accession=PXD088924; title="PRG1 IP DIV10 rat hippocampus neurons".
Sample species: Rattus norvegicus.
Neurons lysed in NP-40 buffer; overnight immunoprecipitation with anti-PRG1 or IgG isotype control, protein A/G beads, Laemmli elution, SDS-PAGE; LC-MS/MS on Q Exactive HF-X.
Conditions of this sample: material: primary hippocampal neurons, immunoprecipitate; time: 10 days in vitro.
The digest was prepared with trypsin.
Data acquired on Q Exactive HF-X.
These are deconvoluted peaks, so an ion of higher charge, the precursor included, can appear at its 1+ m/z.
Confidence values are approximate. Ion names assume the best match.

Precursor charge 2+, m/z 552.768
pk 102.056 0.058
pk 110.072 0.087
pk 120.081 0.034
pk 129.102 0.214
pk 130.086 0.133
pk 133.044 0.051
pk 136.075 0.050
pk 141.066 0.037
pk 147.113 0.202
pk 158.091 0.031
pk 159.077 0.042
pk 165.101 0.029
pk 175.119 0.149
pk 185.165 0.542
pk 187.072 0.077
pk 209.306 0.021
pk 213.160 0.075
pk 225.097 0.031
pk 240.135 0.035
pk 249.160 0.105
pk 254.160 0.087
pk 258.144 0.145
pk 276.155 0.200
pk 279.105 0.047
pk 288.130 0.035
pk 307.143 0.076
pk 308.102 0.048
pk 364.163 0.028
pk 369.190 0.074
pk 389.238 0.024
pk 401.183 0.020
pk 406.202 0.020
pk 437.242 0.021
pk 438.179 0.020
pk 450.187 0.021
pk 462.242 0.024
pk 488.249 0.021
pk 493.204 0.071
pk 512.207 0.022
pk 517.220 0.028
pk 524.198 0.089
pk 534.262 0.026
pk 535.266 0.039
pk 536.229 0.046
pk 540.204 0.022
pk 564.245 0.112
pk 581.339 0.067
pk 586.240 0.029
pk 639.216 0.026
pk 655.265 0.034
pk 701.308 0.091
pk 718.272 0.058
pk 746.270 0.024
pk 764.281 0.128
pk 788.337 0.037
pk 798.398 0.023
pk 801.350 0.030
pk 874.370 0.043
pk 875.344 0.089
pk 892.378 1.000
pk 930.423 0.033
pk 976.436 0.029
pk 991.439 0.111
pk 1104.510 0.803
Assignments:
147.113,y1
307.143,y2
364.163,y3
524.198,y4
639.216,y5
892.378,y7
991.439,y8
213.160,b2
581.339,b5
798.398,b7
129.102,y1-H2O
130.086,y1-NH3
874.370,y7-H2O
875.344,y7-NH3
438.179,y7-NH3²⁺
185.165,a2
254.160,internal-PR
369.190,internal-PRD
586.240,internal-PRDC[Carbamidomethyl]G
746.270,internal-PRDC[Carbamidomethyl]GC[Carbamidomethyl]
133.044,C(cam) immonium
Candidate: IVPRDC[Carbamidomethyl]GC[Carbamidomethyl]K (confident)
PTMs: carbamidomethylation on C6 and carbamidomethylation on C8; Monoisotopic mass: 1103.5216 Da; Intensity explained: 50%; Cleavages seen: 7 of 8; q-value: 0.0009; Neutral mass: 1103.521 Da; Order not fixed by the main ion series: P3-R4